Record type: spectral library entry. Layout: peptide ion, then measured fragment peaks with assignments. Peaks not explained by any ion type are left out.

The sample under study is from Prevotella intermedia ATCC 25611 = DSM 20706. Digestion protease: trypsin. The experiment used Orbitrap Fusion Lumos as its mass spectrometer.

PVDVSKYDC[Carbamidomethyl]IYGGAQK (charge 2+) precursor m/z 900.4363
```text
312.16; 100 b3
1174.52; 48 y10
169.13; 45 a2
1389.65; 40 y12
460.25; 38 y5
623.32; 37 y6
129.10; 31 y1-H2O
197.13; 24 b2
383.23; 22 a4
1011.46; 20 y9
1302.62; 20 y11
411.22; 20 b4
896.43; 19 y8
216.13; 15 internal SK
147.11; 15 y1
403.23; 14 y4
258.14; 13 y2-NH3
498.26; 11 b5
275.17; 11 y2
736.40; 8 y7
771.41; 8 b7-H2O
695.33; 8 y12++
1488.72; 8 y13
802.37; 7 y14++
257.16; 7 y2-H2O
136.08; 7 immonium Y
215.10; 7 internal VD
187.11; 7 internal VS
1156.51; 6 y10-H2O
```
How sure: near certain, 99%